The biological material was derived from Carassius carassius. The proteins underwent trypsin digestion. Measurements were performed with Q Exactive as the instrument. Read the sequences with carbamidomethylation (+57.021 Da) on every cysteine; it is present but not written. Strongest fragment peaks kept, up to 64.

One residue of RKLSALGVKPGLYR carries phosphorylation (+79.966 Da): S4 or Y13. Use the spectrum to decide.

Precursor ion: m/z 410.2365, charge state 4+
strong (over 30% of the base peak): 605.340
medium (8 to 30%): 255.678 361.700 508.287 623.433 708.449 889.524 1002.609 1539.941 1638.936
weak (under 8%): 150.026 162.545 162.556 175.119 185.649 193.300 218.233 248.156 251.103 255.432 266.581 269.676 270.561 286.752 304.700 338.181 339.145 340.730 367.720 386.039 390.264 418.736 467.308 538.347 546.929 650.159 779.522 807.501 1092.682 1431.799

Localized to S4: RKLS(+79.97)ALGVKPGLYR. Agreement with y4 at 508.287, y5 at 605.340 and y8 at 889.524 is found for S4 but not for Y13.

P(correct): 0.99
Identified fragments:
| m/z | ion |
|---|---|
| 175.119 | y1 +R |
| 338.181 | y2 +Y |
| 508.287 | y4 +GL |
| 605.340 | y5 +P |
| 889.524 | y8 +GVK |
| 1002.609 | y9 +L |
| 467.308 | b4-H3PO4 |
| 538.347 | b5-H3PO4 |
| 269.676 | b5-H3PO4 2+ |
| 708.449 | b7-H3PO4 |